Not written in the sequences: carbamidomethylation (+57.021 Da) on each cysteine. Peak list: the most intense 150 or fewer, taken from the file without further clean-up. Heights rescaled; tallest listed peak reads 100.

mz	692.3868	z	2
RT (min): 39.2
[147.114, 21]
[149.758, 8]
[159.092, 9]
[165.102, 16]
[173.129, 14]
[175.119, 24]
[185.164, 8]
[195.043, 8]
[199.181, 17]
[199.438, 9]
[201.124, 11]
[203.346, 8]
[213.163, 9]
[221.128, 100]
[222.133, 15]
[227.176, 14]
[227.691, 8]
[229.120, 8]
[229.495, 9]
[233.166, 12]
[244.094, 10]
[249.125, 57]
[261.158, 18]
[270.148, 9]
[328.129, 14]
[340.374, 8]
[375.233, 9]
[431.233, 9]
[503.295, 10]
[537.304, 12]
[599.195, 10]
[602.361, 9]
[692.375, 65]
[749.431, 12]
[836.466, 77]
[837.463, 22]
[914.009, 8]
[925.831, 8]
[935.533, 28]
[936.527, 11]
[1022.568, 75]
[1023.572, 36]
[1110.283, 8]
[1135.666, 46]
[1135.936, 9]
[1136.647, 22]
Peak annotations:
221.128 → a2
836.466 → y7
1022.568 → y9
249.125 → b2
1135.666 → y10
1023.572 → y9+i
935.533 → y8
175.119 → y1
837.463 → y7+i
261.158 → int(FL)
222.133 → a2+i
173.129 → int(LS-CO)
233.166 → int(FL-CO)
749.431 → y6
201.124 → int(LS)
503.295 → y4
602.361 → y5
375.233 → y3
431.233 → b4-H2O
Call: TFLSVSFVQSLR
Certainty: 0.99
Elemental formula: C64H102N16O18
Calculated monoisotopic mass: 1382.7558 Da
Mass error: +2.3 ppm
Share of listed intensity explained: 63%
Order not fixed by the main ion series: T1-F2, S10-L11

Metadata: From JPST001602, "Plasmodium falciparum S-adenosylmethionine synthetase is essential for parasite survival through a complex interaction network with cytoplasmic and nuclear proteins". The sample: organism: Plasmodium falciparum; strain: NF54; extract: streptavidin pull-down of biotinylated proteins; method: nanoLC-MS/MS Orbitrap Exploris 480 DDA positive mode. The proteins had been digested by trypsin. Fragmented by HCD.